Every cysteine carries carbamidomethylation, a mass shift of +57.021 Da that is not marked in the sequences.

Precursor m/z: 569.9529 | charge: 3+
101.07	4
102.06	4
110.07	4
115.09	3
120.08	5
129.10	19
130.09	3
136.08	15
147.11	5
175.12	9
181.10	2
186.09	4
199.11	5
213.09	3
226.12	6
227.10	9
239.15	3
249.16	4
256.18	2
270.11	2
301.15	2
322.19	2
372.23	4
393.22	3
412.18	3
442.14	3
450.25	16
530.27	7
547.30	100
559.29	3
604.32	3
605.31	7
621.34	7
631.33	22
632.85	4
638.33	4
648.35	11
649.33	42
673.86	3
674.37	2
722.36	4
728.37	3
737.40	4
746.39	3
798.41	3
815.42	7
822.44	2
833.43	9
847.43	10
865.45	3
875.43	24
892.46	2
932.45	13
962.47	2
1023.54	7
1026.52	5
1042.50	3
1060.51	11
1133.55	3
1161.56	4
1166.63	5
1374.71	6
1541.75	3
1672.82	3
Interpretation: VRYETPEGQTPGAFR (prob. 99%)
Mods: none; Formula: C75H114N22O24; Calculated mass: 1706.8376 Da; Matched intensity: 69%; Cleavages seen: 11 of 14; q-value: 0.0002; Precursor neutral mass: 1706.837 Da
Assigned peaks:
m/z 175.12: y1
m/z 322.19: y2
m/z 393.22: y3
m/z 450.25: y4
m/z 547.30: y5
m/z 648.35: y6
m/z 833.43: y8
m/z 962.47: y9
m/z 256.18: b2
m/z 649.33: b5
m/z 746.39: b6
m/z 875.43: b7
m/z 932.45: b8
m/z 1060.51: b9
m/z 1161.56: b10
m/z 815.42: y8-H2O
m/z 239.15: b2-NH3
m/z 728.37: b6-H2O
m/z 1042.50: b9-H2O
m/z 621.34: a5
m/z 847.43: a7
m/z 181.10: TP-H2O internal
m/z 186.09: GQ internal
m/z 199.11: TP internal
m/z 226.12: PGA internal
m/z 227.10: PE internal
m/z 412.18: PEGQ internal
m/z 101.07: immonium Q
m/z 102.06: immonium E
m/z 120.08: immonium F
m/z 136.08: immonium Y

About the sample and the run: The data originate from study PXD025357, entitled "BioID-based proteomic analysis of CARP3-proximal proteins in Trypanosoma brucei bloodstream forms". Source species: Trypanosoma brucei. Sample conditions: material: cells; time: bloodstream form. Digest: trypsin. Analysis was carried out on Q Exactive. Peaks come from MaxQuant's processed lists, in which most multiply charged fragments are given as 1+.